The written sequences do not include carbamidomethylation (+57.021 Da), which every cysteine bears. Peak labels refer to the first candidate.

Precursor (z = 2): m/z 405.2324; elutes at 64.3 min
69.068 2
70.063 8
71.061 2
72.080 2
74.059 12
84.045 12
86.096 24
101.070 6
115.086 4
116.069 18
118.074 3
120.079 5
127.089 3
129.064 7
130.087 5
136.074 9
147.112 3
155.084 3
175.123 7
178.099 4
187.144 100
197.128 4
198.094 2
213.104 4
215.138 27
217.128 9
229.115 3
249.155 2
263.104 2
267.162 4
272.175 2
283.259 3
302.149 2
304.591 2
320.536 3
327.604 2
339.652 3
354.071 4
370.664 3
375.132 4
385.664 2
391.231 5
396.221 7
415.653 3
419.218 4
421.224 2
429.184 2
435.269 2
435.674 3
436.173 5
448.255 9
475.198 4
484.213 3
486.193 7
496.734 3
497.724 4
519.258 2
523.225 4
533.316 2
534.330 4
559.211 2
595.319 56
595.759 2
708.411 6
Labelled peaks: 147.112: y1 +K, 391.231: y3 +PF, 448.255: y4 +G, 595.319: y5 +F, 215.138: b2 +TL, 130.087: y1-NH3, 197.128: b2-H2O, 74.059: a1, 187.144: a2, 396.221: parent-H2O++, 302.149: FGP internal, 70.063: imm P, 86.096: imm L/I, 120.079: imm F
Suggested sequence: TLFGPFK [fairly high, 95%]
Mods: none
Molecular formula: C41H60N8O9
Calculated monoisotopic mass: 808.4483 Da
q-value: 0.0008
From protein: NADH dehydrogenase, subunit M (Ubiquinone) (nuoM, I3R393)
Species: Haloferax mediterranei
Precursor neutral mass: 808.450 Da
Order taken from the database: T1-L2, P5-F6

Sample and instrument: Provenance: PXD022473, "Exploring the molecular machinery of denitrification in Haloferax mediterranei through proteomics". The biological source of the sample is Haloferax mediterranei ATCC 33500. Experimental condition: strain: R-4 (ATCC 33500); material: membrane fraction (detergent micelles); genotype: wild type; treatment: anaerobic with 50 mM nitrate (denitrifying); time: 6 days anaerobic incubation; medium: 20% salt water with 0.5% yeast extract; extract: Triton X-100 solubilised membrane proteins; method: reversed-phase peptide LC, positive ESI QTOF, Auto MS/MS. The enzyme used for digestion was trypsin. How were the ions fragmented? By CID.